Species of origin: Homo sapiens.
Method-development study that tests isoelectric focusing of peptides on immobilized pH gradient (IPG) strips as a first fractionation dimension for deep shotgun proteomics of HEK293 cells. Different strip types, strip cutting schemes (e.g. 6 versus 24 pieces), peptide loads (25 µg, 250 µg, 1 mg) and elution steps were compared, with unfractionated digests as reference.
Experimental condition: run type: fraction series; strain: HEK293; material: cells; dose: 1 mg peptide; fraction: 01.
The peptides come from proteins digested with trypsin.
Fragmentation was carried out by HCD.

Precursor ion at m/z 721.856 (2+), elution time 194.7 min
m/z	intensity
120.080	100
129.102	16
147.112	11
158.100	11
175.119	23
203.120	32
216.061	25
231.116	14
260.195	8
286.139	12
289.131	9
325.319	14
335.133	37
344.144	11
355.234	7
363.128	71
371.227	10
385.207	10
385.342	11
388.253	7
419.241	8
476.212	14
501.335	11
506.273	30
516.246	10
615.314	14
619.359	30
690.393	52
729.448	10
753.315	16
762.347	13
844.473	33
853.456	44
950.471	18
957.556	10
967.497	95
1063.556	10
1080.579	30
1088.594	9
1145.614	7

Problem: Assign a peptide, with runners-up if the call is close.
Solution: (carb)-GDFLNYALSLMR, probability 99%

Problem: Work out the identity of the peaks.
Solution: F immonium = 120.080; y8 = 967.497; b3 = 363.128; y6 = 690.393; y7 = 853.456; a3 = 335.133; y4 = 506.273; y9 = 1080.579; y5 = 619.359; b2 = 216.061; y1 = 175.119; y8-NH3 = 950.471; b6 = 753.315; b4 = 476.212; y9-NH3 = 1063.556; y2-NH3 = 289.131; y3 = 419.241

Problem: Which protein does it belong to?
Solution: E3 ubiquitin-protein ligase UBR5 (UBR5, O95071), residues 1915 to 1926.

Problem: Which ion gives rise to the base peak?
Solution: Identity of m/z 120.080: F immonium - the immonium ion of phenylalanine.

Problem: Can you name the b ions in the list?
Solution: b2, b3, b4 and b6.